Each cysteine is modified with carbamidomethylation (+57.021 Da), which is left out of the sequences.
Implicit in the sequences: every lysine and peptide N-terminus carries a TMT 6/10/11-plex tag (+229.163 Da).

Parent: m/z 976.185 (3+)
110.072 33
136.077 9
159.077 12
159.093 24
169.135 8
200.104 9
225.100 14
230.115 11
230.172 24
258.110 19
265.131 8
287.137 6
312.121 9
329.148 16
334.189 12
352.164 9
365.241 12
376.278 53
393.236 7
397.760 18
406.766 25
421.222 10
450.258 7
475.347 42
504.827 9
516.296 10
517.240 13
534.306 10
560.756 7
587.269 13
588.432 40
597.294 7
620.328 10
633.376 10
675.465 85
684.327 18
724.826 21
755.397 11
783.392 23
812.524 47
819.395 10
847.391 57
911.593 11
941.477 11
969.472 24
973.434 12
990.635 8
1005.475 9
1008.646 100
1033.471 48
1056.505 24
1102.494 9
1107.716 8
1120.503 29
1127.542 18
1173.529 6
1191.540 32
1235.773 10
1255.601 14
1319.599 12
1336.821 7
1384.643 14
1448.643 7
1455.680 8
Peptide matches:
* YGM[Oxidation]SYWSAQEAATGAVPVHSLVK | near certain
Elemental formula: C127[13C]8H206N30[15N]2O38S; Theoretical neutral mass: 2925.5101 Da; Intensity explained: 89%; Cleavages seen: 20 of 22; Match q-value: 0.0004; From protein: Rhodanese domain protein (Dhaf_1508, B8FP35); Organism: Desulfitobacterium hafniense; Order not shown by the fragments: G14-A15
Matched peaks: 110.072 = immonium H, 136.077 = immonium Y, 159.077 = SA internal, 159.093 = immonium W, 200.104 = AQ internal, 225.100 = HS internal, 230.115 = ATG internal, 230.172 = intact tag, 258.110 = QE internal, 287.137 = SAQ internal, 329.148 = AQE internal, 334.189 = PVH internal, 365.241 = a1, 376.278 = y1, 393.236 = b1, 397.760 = y5-H2O 2+, 406.766 = y5 2+, 421.222 = PVHS internal, 450.258 = b2, 475.347 = y2, 504.827 = y7 2+, 534.306 = PVHSL internal, 588.432 = y3, 597.294 = b3, 620.328 = b4-CH4SO, 633.376 = PVHSLV internal, 675.465 = y4, 684.327 = b4, 783.392 = b5-CH4SO, 812.524 = y5, 819.395 = a5, 847.391 = b5, 911.593 = y6, 969.472 = b6-CH4SO, 990.635 = y7-H2O, 1005.475 = a6, 1008.646 = y7, 1033.471 = b6, 1056.505 = b7-CH4SO, 1102.494 = b7-H2O, 1107.716 = y8, 1120.503 = b7, 1127.542 = b8-CH4SO, 1173.529 = b8-H2O, 1191.540 = b8, 1235.773 = y10, 1255.601 = b9-CH4SO, 1319.599 = b9, 1336.821 = y11, 1384.643 = b10-CH4SO, 1448.643 = b10, 1455.680 = b11-CH4SO

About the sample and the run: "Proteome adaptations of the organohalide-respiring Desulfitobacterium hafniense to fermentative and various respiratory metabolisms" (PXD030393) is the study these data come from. The origin of the sample is Desulfitobacterium hafniense DCB-2. Conditions of this sample: strain: DCB-2; material: cells; extract: OFF-Gel peptide fraction; fraction: 09. Digestion was done with trypsin. MS/MS on Orbitrap Fusion Lumos, fragmentation by HCD.